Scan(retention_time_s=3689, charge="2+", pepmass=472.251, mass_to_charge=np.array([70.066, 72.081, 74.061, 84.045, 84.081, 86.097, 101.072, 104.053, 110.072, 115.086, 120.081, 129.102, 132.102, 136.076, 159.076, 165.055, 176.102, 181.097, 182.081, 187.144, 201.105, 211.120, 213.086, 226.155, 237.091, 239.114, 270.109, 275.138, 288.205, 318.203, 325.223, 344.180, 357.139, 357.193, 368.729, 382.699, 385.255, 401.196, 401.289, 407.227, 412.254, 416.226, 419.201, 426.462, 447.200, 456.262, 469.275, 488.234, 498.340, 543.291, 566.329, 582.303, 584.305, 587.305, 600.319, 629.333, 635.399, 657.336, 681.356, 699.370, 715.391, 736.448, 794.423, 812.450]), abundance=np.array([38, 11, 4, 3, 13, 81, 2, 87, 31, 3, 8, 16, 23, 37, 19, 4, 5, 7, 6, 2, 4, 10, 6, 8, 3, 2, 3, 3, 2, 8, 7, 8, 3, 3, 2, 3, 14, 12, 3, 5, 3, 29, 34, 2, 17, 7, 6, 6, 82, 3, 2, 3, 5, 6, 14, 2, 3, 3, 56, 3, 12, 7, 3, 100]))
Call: MPKVSGPDL
Conf.: confident
Modified residues: none; Calculated monoisotopic mass: 942.4845 Da; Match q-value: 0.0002; Source protein: Neuroblast differentiation-associated protein AHNAK (AHNAK, Q09666)
Marked peaks:
132.102  y1
344.180  y3
401.196  y4
488.234  y5
587.305  y6
715.391  y7
812.450  y8
357.193  b3
456.262  b4
543.291  b5
600.319  b6
582.303  b6-18
201.105  a2
213.086  int PD
226.155  int PK
270.109  int GPD
325.223  int PKV
357.139  int SGPD
412.254  int PKVS
469.275  int PKVSG
566.329  int PKVSGP
70.066  immonium P
72.081  immonium V
84.081  immonium K-17
86.097  immonium L/I
104.053  immonium M

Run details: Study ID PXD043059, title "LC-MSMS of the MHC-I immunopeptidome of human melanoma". The sample originates from Homo sapiens. These are peptides measured without any protease digest. Source instrument: orbitrap.